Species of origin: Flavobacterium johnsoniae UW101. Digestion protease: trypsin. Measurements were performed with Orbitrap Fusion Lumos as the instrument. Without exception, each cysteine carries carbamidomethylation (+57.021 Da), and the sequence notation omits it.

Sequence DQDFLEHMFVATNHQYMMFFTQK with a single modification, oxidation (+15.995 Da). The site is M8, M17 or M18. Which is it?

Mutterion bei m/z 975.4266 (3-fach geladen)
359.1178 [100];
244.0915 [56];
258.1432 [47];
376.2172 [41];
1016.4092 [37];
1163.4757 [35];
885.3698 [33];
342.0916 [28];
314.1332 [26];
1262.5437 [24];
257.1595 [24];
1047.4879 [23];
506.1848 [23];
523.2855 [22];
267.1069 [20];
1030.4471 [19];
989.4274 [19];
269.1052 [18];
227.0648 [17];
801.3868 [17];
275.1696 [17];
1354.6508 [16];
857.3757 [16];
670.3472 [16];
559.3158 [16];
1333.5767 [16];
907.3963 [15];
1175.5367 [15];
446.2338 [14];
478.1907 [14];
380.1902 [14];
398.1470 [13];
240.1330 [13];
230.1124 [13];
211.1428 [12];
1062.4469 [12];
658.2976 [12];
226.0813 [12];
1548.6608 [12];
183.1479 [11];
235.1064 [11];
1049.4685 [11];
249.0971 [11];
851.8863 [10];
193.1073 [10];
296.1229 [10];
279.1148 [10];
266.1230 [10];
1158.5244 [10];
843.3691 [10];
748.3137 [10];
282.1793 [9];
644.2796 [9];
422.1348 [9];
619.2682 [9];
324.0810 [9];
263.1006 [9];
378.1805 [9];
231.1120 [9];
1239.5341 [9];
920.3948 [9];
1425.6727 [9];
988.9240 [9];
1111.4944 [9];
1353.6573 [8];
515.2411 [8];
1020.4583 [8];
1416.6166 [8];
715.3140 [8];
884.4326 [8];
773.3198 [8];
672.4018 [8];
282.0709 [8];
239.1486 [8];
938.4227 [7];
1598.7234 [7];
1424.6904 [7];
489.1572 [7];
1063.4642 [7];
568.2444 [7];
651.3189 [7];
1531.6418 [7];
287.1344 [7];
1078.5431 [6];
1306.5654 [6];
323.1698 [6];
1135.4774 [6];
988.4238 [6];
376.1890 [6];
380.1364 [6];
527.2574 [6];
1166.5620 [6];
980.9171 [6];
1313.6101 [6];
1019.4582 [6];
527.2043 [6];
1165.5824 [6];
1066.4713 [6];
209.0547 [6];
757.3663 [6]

The modification must be on M17, not on M18, to fit y6 at 801.3868 and b17(2+) at 1062.4469. The evidence from b8 at 1016.4092, b9 at 1163.4757 and b10 at 1262.5437 fits M17 and not M8. site: M17 | peptide: DQDFLEHMFVATNHQYM[Oxidation]MFFTQK.

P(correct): 98%
Identified fragments:
b2-H2O 226.0813
b2-NH3 227.0648
int(TQ) 230.1124
int(DF-CO) 235.1064
b2 244.0915
int(EH-H2O) 249.0971
y2-H2O 257.1595
y2-NH3 258.1432
int(DF) 263.1006
int(HQ) 266.1230
int(EH) 267.1069
int(HM) 269.1052
y2 275.1696
int(MF) 279.1148
int(ATN) 287.1344
b3-NH3 342.0916
b3 359.1178
y3 376.2172
int(MFV) 378.1805
int(EHM-H2O) 380.1364
int(LEH) 380.1902
int(EHM) 398.1470
a4 478.1907
b4-NH3 489.1572
b4 506.1848
int(HMFV) 515.2411
y4 523.2855
int(FLEH) 527.2574
b5 619.2682
y5 670.3472
b6 748.3137
y6 801.3868
b14(2+) 843.3691
a7 857.3757
y7-CH4SO 884.4326
b7 885.3698
b15(2+) 907.3963
b16(2+) 988.9240
b16(2+)+i 989.4274
b8 1016.4092
y16(2+) 1020.4583
y8-CH4SO 1047.4879
b17(2+) 1062.4469
y8 1111.4944
a9 1135.4774
b9 1163.4757
y9 1239.5341
b10 1262.5437
b11 1333.5767
b12-H2O 1416.6166
b13-NH3 1531.6418
b13 1548.6608
y13-CH4SO 1598.7234